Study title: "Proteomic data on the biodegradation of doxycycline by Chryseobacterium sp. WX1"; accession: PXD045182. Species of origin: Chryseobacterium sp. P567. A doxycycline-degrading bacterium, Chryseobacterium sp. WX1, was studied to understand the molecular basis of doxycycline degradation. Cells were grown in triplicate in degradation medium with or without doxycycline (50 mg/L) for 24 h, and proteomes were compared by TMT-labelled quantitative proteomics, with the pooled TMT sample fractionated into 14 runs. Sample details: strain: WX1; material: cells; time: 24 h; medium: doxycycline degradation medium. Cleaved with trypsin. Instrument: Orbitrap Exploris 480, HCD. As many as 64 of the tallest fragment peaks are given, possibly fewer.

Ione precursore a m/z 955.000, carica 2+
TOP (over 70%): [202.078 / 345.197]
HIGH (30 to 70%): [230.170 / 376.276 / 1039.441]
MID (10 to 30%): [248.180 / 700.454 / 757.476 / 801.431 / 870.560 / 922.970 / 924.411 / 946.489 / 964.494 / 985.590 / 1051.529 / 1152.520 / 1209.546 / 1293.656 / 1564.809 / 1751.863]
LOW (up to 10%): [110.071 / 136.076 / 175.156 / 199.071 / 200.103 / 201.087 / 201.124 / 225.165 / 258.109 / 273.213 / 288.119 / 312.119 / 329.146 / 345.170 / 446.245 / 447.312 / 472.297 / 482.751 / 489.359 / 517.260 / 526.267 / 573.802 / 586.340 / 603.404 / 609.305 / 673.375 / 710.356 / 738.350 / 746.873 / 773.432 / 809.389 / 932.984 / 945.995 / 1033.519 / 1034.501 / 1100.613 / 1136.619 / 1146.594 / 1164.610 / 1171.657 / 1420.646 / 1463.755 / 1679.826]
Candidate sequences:
1. (+229.16)-N(+0.98)TYEADDLGPNIK(+229.16) | near certain, 99%
Mods: a TMT 6/10/11-plex tag on the N-terminus, deamidation on N1 and a TMT 6/10/11-plex tag on K13
Intensity explained: 60%
Observed mass: 1907.985 Da
Residues whose order the peaks leave open: none
Peak labels: 345.20 b1+ | 230.17 whole tag | 1039.44 b7+ | 376.28 y1+ | 757.48 y5+ | 870.56 y6+ | 1564.81 y12+ | 985.59 y7+ | 700.45 y4+ | 924.41 b6+ | 1152.52 b8+ | 946.49 parent-NH3++ | 1209.55 b9+ | 738.35 b4+ | 489.36 y2+ | 1171.66 y9+ | 136.08 Imm-Y | 946.00 parent-H2O++ | 446.25 b2+ | 1420.65 b11+ | 809.39 b5+ | 1100.61 y8+ | 201.09 EA internal | 1463.76 y11+ | 710.36 a4+ | 609.31 b3+ | 603.40 y3+